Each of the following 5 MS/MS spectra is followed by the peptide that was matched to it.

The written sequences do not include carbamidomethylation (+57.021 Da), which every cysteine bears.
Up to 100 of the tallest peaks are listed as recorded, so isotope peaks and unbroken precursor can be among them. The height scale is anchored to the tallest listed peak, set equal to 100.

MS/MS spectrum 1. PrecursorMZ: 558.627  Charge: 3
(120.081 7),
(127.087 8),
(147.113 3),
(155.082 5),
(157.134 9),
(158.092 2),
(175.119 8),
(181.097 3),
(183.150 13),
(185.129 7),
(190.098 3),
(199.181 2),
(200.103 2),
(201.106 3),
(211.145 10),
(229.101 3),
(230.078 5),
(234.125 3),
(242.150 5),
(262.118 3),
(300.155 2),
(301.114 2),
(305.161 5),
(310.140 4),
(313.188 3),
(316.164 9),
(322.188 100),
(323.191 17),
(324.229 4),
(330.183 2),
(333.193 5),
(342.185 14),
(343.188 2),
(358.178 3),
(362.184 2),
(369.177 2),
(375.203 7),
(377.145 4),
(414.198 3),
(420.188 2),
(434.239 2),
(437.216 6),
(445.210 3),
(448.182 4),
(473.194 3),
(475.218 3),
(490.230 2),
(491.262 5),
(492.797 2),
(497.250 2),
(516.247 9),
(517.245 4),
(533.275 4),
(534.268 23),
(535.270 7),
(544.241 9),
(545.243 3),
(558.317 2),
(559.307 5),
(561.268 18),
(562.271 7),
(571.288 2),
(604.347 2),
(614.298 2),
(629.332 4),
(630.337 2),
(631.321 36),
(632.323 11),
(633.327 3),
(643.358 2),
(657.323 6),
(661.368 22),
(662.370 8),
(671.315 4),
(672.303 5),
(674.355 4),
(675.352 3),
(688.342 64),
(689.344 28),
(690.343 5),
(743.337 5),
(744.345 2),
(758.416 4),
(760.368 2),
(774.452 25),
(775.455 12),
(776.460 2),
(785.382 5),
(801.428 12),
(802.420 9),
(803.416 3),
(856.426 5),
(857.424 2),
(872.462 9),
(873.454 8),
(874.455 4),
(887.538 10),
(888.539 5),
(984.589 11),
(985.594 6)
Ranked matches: {"LADNFIQALGPPDFR": "99%"}
Modified residues: none | Theoretical neutral mass: 1672.8573 Da | Bond coverage: 13 of 14 | Observed mass: 1672.859 Da
Peak labels: y1 175.119, y2 322.188, y3 437.216, y4 534.268, y5 631.321, y5^2 316.164, y6 688.342, y7 801.428, y8 872.462, y13^3 497.250, b2 185.129, b3 300.155, b4 414.198, b5 561.268, b6 674.355, b8 873.454, y1-NH3 158.092, y2-NH3 305.161, y3-NH3 420.188, y5-NH3 614.298, y6-NH3 671.315, b5-NH3 544.241, b6-NH3 657.323, b7-NH3 785.382, b8-NH3 856.426, a2 157.134, a5 533.275, int(GP-CO) 127.087, int(GP) 155.082, int(QA) 200.103, int(DN) 230.078, int(NF-CO) 234.125, int(IQ) 242.150, int(NF) 262.118, int(ADN) 301.114, int(PPD) 310.140, int(IQA) 313.188, int(NFI) 375.203, int(DNF) 377.145, int(ADNF) 448.182, int(DNFI) 490.230, imm F 120.081, y2 iso1 323.191, y4 iso1 535.270, b5-NH3 iso1 545.243, b5 iso1 562.271, y5 iso1 632.323, y5 iso2 633.327, b6 iso1 675.352, y6 iso1 689.344, y6 iso2 690.343, b8-NH3 iso1 857.424, b8 iso1 874.455

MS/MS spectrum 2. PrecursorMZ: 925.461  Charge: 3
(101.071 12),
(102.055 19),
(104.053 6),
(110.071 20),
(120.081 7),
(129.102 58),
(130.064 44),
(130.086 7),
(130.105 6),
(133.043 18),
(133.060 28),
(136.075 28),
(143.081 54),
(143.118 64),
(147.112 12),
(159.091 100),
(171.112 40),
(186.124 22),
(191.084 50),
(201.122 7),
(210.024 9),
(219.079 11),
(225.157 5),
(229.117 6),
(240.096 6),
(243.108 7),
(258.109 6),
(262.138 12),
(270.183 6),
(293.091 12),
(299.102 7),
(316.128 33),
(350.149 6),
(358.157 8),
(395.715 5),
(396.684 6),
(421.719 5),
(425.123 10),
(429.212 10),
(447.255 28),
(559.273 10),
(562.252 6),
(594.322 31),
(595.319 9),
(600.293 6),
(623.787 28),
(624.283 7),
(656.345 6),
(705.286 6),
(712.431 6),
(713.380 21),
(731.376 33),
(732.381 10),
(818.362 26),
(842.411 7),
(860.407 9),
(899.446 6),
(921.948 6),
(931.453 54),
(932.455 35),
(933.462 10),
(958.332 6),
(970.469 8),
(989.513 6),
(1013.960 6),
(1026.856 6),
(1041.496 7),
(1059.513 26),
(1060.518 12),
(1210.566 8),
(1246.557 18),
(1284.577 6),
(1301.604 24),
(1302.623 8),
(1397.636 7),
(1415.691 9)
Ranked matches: {"SMGGKEDLIWELLNQAQEHFGKDK isolated at M+1": "90%"}
Modified residues: none | Theoretical neutral mass: 2772.3541 Da | Bond coverage: 14 of 23 | Observed mass: 2773.361 Da (M+1 peak)
Peak labels: y1 147.112, y2 262.138, y4 447.255, y5 594.322, y6 731.376, y7 860.407, y9 1059.513, y11 1301.604, y15^2 921.948, b2 219.079, b7 705.286, b8 818.362, b9 931.453, b10^2 559.273, b11 1246.557, b11^2 623.787, y1-H2O 129.102, y1-NH3 130.086, y6-H2O 713.380, y7-H2O 842.411, y7-H2O^2 421.719, y8-H2O 970.469, y9-H2O 1041.496, y11-NH3 1284.577, a2 191.084, int(GK) 186.124, int(DL-CO) 201.122, int(DL) 229.117, int(QE-H2O) 240.096, int(NQ) 243.108, int(QE) 258.109, int(WE) 316.128, int(EDL) 358.157, int(IWE) 429.212, imm Q 101.071, imm E 102.055, imm M 104.053, imm H 110.071, imm F 120.081, imm W 159.091, y1-H2O iso1 130.105, y6 iso1 732.381, b9 iso1 932.455, b9 iso2 933.462, y9 iso1 1060.518

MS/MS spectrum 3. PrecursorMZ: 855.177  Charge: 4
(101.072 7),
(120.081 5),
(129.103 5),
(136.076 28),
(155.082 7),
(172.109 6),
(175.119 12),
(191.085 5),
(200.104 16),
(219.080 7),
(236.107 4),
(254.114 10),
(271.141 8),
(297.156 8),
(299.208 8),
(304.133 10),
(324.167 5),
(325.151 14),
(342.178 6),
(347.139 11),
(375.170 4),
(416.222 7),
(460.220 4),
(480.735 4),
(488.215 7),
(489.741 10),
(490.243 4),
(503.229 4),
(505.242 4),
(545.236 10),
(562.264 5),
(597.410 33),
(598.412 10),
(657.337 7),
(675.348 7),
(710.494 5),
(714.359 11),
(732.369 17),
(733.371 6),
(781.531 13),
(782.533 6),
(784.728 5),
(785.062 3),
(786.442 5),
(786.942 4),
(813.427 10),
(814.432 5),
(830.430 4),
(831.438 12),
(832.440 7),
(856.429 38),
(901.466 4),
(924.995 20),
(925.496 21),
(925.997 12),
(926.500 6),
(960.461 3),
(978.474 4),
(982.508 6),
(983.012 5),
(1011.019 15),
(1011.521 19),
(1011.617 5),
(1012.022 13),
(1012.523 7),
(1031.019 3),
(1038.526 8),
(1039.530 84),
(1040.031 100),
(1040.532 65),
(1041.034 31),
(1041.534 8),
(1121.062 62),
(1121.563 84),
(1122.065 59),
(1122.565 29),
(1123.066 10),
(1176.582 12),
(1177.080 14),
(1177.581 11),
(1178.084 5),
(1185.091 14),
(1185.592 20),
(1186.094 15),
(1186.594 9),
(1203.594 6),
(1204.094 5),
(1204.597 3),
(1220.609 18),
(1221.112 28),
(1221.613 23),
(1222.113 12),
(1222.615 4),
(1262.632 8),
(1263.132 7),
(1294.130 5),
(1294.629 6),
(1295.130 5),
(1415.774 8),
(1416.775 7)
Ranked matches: {"QAAAYGLGVM(+15.99)AQYGGDNYRPFCTEALPLLVR": "99%"}
Modified residues: oxidation on M10 | Theoretical neutral mass: 3416.6646 Da | Bond coverage: 22 of 30 | Observed mass: 3416.679 Da
Peak labels: y1 175.119, y5 597.410, y5^2 299.208, y6 710.494, y7 781.531, y9 1011.617, y12 1415.774, y13^2 786.442, y15^2 924.995, y16^2 982.508, y17^2 1011.019, y18^2 1039.530, y19^2 1121.062, y20^2 1185.091, y21^2 1220.609, y22^2 1294.130, b2 200.104, b3 271.141, b4 342.178, b5 505.242, b6 562.264, b7 675.348, b8 732.369, b9 831.438, b10 978.474, y18-NH3^2 1031.019, y20-NH3^2 1176.582, b3-NH3 254.114, b4-H2O 324.167, b4-NH3 325.151, b5-NH3 488.215, b6-NH3 545.236, b7-H2O 657.337, b8-H2O 714.359, b9-H2O 813.427, b10-H2O 960.461, a1 101.072, a2 172.109, int(M(+15.99)A-CO) 191.085, int(M(+15.99)A) 219.080, int(GVM(+15.99)) 304.133, int(M(+15.99)AQ) 347.139, int(GVM(+15.99)A) 375.170, imm F 120.081, imm Y 136.076, y5 iso1 598.412, b8 iso1 733.371, y7 iso1 782.533, y13^2 iso1 786.942, b9-H2O iso1 814.432, b9 iso1 832.440, y15^2 iso1 925.496, y15^2 iso2 925.997, y15^2 iso3 926.500, y16^2 iso1 983.012, y17^2 iso1 1011.521, y17^2 iso2 1012.022, y17^2 iso3 1012.523, y18^2 iso1 1040.031, y18^2 iso2 1040.532, y18^2 iso3 1041.034, y19^2 iso1 1121.563, y19^2 iso2 1122.065, y19^2 iso3 1122.565, y20-NH3^2 iso1 1177.080, y20-NH3^2 iso2 1177.581, y20-NH3^2 iso3 1178.084, y20^2 iso1 1185.592, y20^2 iso2 1186.094, y20^2 iso3 1186.594, y21^2 iso1 1221.112, y21^2 iso2 1221.613, y21^2 iso3 1222.113, y22^2 iso1 1294.629, y22^2 iso2 1295.130, y12 iso1 1416.775

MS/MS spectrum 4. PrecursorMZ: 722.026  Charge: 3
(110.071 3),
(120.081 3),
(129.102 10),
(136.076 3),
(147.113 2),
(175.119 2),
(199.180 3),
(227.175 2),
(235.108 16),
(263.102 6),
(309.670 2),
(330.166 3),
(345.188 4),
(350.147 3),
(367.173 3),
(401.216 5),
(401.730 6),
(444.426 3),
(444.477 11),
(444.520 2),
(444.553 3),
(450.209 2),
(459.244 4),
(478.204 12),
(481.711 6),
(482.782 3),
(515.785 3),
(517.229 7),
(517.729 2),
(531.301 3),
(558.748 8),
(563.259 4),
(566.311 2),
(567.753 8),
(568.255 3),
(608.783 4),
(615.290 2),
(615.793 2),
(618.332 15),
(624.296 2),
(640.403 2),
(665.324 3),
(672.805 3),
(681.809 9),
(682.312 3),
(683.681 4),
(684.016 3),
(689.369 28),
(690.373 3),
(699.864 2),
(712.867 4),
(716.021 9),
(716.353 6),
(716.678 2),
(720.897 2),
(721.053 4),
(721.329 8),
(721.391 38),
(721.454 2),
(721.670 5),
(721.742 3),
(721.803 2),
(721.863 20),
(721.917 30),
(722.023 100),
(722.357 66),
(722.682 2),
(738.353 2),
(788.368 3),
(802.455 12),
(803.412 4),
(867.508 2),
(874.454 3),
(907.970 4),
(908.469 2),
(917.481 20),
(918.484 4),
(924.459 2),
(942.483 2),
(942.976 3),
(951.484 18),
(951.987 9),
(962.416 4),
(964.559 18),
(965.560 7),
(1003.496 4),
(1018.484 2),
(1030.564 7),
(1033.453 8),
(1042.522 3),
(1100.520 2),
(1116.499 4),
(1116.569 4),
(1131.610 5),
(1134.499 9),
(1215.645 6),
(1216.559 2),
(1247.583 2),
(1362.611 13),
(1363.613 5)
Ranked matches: {"(+43.01)-DFSGRPQMATLDIASNNRK": "99%"}
Modified residues: carbamylation on the N-terminus | Theoretical neutral mass: 2163.0491 Da | Bond coverage: 9 of 18 | Observed mass: 2163.056 Da
Peak labels: y1 147.113, y4 531.301, y5 618.332, y5^2 309.670, y6 689.369, y6^2 345.188, y7 802.455, y7^2 401.730, y8 917.481, y8^2 459.244, y9 1030.564, y9^2 515.785, y10 1131.610, y10^2 566.311, b8 962.416, b8^2 481.711, b9 1033.453, b9^2 517.229, b10 1134.499, b10^2 567.753, b11 1247.583, b11^2 624.296, b12 1362.611, b12^2 681.809, b13^2 738.353, y1-H2O 129.102, b10-H2O 1116.499, b10-H2O^2 558.748, b11-H2O^2 615.290, b12-H2O^2 672.805, parent-H2O^3 716.021, parent^3 722.023, int(FS) 235.108, int(TLD) 330.166, imm F 120.081, b9^2 iso1 517.729, b10^2 iso1 568.255, b11-H2O^2 iso1 615.793, b12^2 iso1 682.312, y6 iso1 690.373, parent-H2O^3 iso1 716.353, parent^3 iso1 722.357, y8 iso1 918.484, b12 iso1 1363.613

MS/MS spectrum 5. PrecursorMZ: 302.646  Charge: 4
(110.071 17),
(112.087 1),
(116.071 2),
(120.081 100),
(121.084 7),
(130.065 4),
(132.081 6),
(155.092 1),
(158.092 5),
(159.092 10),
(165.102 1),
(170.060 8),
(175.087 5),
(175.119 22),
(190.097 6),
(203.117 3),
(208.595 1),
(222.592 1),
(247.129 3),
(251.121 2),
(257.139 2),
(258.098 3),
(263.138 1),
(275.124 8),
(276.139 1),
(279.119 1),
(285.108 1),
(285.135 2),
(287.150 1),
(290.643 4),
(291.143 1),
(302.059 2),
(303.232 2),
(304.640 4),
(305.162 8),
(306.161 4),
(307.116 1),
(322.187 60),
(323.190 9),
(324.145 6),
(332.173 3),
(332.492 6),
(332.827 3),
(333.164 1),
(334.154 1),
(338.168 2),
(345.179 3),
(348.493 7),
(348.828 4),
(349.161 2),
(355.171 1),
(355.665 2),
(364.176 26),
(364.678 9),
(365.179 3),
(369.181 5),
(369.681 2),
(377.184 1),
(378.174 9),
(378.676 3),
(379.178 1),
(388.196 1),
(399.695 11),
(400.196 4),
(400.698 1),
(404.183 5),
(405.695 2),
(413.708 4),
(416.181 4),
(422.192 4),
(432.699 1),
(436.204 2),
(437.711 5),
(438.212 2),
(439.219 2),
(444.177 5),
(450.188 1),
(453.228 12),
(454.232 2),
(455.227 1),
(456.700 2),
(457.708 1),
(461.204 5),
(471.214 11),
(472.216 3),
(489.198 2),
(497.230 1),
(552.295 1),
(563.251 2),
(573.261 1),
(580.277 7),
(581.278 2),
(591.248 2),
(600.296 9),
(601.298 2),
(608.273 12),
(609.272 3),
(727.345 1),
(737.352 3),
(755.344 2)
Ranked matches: {"FWHHFMFR": "99%"}
Modified residues: none | Theoretical neutral mass: 1206.5545 Da | Bond coverage: 6 of 7 | Observed mass: 1206.555 Da
Peak labels: y1 175.119, y2 322.187, y3 453.228, y4 600.296, y5 737.352, y5^2 369.181, y6^2 437.711, b2 334.154, b3 471.214, b4 608.273, b4^2 304.640, b5 755.344, b5^2 378.174, y1-NH3 158.092, y2-NH3 305.162, y3-NH3 436.204, a4 580.277, a5 727.345, int(HH-CO) 247.129, int(HF-CO) 257.139, int(HH) 275.124, int(HF) 285.135, int(WH) 324.145, int(HHF) 422.192, int(WHH) 461.204, imm H 110.071, imm R-NH3 112.087, imm F 120.081, imm W 159.092, imm F iso1 121.084, y2 iso1 323.190, y5^2 iso1 369.681, b5^2 iso1 378.676, b5^2 iso2 379.178, y6^2 iso1 438.212, y3 iso1 454.232, b3 iso1 472.216, a4 iso1 581.278, y4 iso1 601.298, b4 iso1 609.272

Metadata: Sample species: Homo sapiens. Digestion: trypsin. Fragment ions were generated by HCD.